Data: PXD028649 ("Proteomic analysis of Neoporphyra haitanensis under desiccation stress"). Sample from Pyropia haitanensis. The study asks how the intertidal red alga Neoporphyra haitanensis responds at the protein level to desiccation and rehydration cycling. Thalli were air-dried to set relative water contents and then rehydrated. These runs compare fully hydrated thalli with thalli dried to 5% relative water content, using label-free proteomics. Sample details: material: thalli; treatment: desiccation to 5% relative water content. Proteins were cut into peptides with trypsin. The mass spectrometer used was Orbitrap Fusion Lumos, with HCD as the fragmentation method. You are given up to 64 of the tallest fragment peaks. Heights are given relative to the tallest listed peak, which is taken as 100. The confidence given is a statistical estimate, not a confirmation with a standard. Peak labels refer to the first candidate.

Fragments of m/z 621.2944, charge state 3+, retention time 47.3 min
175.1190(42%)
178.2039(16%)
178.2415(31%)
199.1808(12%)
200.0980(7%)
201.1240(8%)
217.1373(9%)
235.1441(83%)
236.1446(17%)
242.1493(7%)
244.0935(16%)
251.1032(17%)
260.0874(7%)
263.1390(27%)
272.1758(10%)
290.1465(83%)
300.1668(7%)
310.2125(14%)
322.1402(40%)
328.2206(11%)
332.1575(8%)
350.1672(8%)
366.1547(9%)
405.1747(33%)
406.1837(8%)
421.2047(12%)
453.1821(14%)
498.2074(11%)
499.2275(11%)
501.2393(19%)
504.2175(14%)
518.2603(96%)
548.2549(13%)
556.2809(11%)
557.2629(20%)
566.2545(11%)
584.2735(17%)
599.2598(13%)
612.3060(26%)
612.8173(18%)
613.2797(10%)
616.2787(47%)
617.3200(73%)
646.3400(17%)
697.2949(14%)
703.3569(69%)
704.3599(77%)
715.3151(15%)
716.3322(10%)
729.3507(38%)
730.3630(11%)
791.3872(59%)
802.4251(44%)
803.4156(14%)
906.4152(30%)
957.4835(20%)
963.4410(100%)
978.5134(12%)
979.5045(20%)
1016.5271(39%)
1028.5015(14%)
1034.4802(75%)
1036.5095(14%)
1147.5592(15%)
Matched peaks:
mz,ion
175.1190,y1
290.1465,y2
405.1747,y3
518.2603,y4
617.3200,y5
704.3599,y6
791.3872,y7
906.4152,y8
963.4410,y9
1034.4802,y10
1147.5592,y11
263.1390,b2
350.1672,b3
584.2735,b5
715.3151,b6
501.2393,y4-NH3
300.1668,y5-H2O++
332.1575,b3-H2O
566.2545,b5-H2O
697.2949,b6-H2O
235.1441,a2
556.2809,a5
242.1493,internal-IAG
244.0935,internal-AGD
251.1032,internal-SY
260.0874,internal-GDS
322.1402,internal-SYA
453.1821,internal-SYAM
236.1446,a2 M+1
Match: YVSYAMIAGDSSVLDDR - 0.99
Mods: none; Chemical formula: C80H124N20O29S; Mass error: +2.7 ppm; Intensity explained: 61%; Observed mass: 1860.861 Da; Order not fixed by the main ion series: Y1-V2, Y4-A5